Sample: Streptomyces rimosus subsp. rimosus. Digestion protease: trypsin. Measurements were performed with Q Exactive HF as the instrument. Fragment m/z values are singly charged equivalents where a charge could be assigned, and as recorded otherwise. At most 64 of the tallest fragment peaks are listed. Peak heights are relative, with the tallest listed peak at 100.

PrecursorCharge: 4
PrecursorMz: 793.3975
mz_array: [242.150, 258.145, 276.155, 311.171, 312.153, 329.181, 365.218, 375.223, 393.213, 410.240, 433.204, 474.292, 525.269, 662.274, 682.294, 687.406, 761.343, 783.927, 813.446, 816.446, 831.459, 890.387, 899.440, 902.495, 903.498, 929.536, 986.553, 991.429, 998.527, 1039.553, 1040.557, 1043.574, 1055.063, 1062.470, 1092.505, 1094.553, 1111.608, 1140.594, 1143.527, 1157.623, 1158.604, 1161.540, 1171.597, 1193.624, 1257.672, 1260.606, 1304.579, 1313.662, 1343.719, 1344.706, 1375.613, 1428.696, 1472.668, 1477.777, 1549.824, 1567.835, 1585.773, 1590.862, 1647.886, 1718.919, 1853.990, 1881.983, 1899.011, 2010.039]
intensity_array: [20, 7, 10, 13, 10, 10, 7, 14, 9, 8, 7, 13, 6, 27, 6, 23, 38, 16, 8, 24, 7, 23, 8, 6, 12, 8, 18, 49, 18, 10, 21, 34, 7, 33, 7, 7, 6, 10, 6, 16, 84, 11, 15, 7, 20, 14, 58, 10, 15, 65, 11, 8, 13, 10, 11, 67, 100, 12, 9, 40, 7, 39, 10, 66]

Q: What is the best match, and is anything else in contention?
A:
  KTNVIAGEAGGITQHIGAYQVATEVNDEER (99%)

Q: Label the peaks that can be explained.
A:
b20	2010.039
y8	991.429
b18	1718.919
b19	1881.983
y6	761.343
y9	1062.470
y5	662.274
y7	890.387
int IAG	242.150
b11	998.527
b16	1590.862
y10	1161.540
int GGIT	329.181
b15	1477.777
b17	1647.886
b8	813.446
y3	433.204
a19	1853.990
b21++	1055.063
b12	1111.608
y10-H2O	1143.527

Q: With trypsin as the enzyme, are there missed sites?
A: 1 altogether: after K1.

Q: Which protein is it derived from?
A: Translation initiation factor IF-2 (infB, A0ABY3YYQ4), residues 534 to 563.

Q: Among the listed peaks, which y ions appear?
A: y3, y5, y6, y7, y8, y9 and y10.

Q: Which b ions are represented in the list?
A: b8, b11, b12, b15, b16, b17, b18, b19, b20 and b21.